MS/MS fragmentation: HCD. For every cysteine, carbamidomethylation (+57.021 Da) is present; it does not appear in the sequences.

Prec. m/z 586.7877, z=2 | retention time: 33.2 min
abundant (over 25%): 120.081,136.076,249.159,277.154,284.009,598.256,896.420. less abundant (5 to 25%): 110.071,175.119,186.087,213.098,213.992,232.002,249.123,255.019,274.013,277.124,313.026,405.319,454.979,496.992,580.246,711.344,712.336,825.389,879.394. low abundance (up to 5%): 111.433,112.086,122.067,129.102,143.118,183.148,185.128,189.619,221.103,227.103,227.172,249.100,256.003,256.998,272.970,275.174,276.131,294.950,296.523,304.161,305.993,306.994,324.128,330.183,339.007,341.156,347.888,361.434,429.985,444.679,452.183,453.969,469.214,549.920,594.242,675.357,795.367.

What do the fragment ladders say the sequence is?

The precursor's neutral mass is 1171.561 Da, given m/z 586.7877 and charge 2+.

Starting from water plus a proton (19.018), the y series reads from the C-terminus:
y2 213.098: +194.080 = a gap consistent with G + H
y3 341.156: +128.058 = Q
y4 469.214: +128.058 = Q
y5 598.256: +129.042 = E
y6 711.344: +113.088 = L/I
y7 825.389: +114.045 = N
y8 896.420: +71.031 = A
MH+ exceeds the last y ion by 276.15, corresponding to a gap consistent with L/I + Y

The steps fix <276.15>ANLEQQ<194.080>, where a mass stands for residues that they leave open. L = Leu or Ile.

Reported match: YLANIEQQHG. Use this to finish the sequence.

Gap 276.15 -> YL (276.147)
Gap 194.080 -> HG (194.080)
Whole peptide: calculated 1171.562 Da, measured 1171.561.

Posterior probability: 0.99
Ions assigned:
110.071: immonium H
136.076: immonium Y
185.128: int(LA)
186.087: int(AN)
213.098: y2
249.159: a2
277.154: b2
324.128: y3-17
330.183: b3-18
341.156: y3
452.183: y4-17
469.214: y4
580.246: y5-18
598.256: y5
711.344: y6
825.389: y7
879.394: y8-17
896.420: y8